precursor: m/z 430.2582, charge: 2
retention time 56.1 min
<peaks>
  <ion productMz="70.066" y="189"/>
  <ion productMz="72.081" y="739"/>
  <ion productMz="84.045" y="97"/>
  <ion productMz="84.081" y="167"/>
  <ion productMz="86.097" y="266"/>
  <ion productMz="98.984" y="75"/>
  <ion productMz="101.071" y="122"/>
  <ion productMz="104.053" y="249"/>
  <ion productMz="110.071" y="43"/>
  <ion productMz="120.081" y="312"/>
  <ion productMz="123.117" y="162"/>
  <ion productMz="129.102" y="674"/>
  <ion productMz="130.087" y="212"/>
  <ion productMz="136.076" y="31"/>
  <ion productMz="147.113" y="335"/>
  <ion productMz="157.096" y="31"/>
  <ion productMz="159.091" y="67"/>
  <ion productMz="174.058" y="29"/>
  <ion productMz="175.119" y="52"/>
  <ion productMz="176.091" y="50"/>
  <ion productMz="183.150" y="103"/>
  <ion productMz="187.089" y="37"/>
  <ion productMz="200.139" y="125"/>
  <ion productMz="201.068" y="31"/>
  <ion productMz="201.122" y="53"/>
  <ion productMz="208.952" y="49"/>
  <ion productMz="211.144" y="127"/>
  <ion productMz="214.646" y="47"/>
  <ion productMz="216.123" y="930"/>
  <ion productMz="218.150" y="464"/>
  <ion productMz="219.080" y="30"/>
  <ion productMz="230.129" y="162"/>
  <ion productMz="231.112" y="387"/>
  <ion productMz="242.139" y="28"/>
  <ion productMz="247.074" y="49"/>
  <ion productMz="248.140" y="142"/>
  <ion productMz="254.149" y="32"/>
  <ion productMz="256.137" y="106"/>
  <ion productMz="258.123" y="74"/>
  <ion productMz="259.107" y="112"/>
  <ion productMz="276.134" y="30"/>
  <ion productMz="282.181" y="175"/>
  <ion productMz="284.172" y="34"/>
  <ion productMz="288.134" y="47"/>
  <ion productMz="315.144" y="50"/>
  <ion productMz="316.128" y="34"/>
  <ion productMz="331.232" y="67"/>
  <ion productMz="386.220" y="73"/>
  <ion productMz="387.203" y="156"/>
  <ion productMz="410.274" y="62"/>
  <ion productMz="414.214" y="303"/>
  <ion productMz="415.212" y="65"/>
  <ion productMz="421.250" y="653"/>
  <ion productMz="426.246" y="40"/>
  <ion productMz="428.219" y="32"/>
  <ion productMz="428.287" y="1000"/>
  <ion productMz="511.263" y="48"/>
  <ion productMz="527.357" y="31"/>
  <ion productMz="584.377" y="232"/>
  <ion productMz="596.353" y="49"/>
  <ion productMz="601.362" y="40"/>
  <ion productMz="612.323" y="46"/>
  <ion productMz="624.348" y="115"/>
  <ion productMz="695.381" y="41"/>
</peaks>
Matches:
* QFGVPLAK [almost certain]
PTMs: none
Calculated monoisotopic mass: 858.4963 Da
Backbone bonds with an ion: 6 of 7
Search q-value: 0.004
Taxon: Bos taurus
Termini: one end was not made by the enzyme
Peak annotations:
147.113	y1
218.150	y2
331.232	y3
428.287	y4
214.646	y4^2
527.357	y5
584.377	y6
276.134	b2
129.102	y1-H2O
130.087	y1-NH3
200.139	y2-H2O
201.122	y2-NH3
410.274	y4-H2O
258.123	b2-H2O
259.107	b2-NH3
315.144	b3-H2O
316.128	b3-NH3
414.214	b4-H2O
511.263	b5-H2O
624.348	b6-H2O
695.381	b7-H2O
101.071	a1
248.140	a2
421.250	prec-H2O^2
157.096	int GV
183.150	int PL-CO
211.144	int PL
254.149	int GVP
282.181	int PLA
70.066	Imm-P
72.081	Imm-V
84.045	Imm-Q-NH3
84.081	Imm-K-NH3
86.097	Imm-L/I
120.081	Imm-F

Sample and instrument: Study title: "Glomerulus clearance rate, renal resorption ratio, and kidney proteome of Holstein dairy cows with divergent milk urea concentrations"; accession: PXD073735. Sample source (organism): Bos taurus. Conditions of this sample: strain: German Holstein; material: kidney cortex and medulla; medium: total mixed ration, 15% crude protein. The enzyme used for digestion was trypsin. Acquisition was done on Q Exactive HF.